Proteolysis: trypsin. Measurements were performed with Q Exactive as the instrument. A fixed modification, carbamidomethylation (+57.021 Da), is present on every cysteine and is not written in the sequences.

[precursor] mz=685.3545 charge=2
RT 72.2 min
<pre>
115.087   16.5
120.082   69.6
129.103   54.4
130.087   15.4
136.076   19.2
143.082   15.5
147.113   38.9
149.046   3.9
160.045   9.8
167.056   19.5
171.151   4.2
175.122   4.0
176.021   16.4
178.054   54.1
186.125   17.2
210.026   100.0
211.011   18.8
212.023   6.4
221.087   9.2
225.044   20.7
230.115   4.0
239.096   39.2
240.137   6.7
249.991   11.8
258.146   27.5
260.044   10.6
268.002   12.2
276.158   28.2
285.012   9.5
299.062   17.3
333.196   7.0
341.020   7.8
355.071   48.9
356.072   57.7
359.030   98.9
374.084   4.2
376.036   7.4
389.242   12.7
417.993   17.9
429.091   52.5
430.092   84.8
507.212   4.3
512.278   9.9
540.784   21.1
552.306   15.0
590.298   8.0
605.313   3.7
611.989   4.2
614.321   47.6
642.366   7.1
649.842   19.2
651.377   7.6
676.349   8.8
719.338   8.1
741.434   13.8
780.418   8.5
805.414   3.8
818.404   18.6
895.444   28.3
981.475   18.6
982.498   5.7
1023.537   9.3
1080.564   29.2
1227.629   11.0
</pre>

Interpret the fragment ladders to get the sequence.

The precursor appears at m/z 685.3545 with charge 2+; its neutral mass is 1368.694 Da.

y-ion series, C-terminus onward, starting at 19.018 (water plus a proton):
y1 147.113: +128.095 = K
y2 276.158: +129.045 = E
y3 389.242: +113.084 = L/I
y4 552.306: +163.064 = Y
y5 651.377: +99.071 = V
y6 780.418: +129.041 = E
y7 895.444: +115.026 = D
y8 1023.537: +128.093 = K
y9 1080.564: +57.027 = G
y10 1227.629: +147.065 = F
From the last y ion up to MH+: 142.07 = possibly A + A

Start at 1.007 (a proton) and follow the b series from the N-terminus:
b2 143.082: +142.075 = possibly A + A
b? 590.298: +447.216 = a gap, not read here
b? 719.338: +129.040 = E
b? 818.404: +99.066 = V
b? 981.475: +163.071 = Y
From the last b ion to the whole peptide (MH+ - H2O): 370.22 = a gap, not read here

The steps fix [142.075 Da]FGKDEVYLEK, where a mass stands for residues that they leave open. Leu and Ile weigh the same, so both are written L.

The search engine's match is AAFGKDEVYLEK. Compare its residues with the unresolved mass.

AA weighs 142.074, for the gap of 142.075.
Peptide mass: 1368.693 Da (calculated).

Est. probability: 99%
Labelled peaks: 115.087 is a2+, 120.082 is imm F, 129.103 is y1-H2O+, 130.087 is y1-NH3+, 136.076 is imm Y, 143.082 is b2+, 147.113 is y1+, 258.146 is y2-H2O+, 276.158 is y2+, 333.196 is internal FGK, 389.242 is y3+, 507.212 is internal DEVY, 512.278 is y8++, 540.784 is y9++, 552.306 is y4+, 590.298 is b6+, 605.313 is y10-H2O++, 614.321 is y10++, 649.842 is y11++, 651.377 is y5+, 676.349 is p-H2O++, 719.338 is b7+, 780.418 is y6+, 818.404 is b8+, 895.444 is y7+, 981.475 is b9+, 1023.537 is y8+, 1080.564 is y9+, 1227.629 is y10+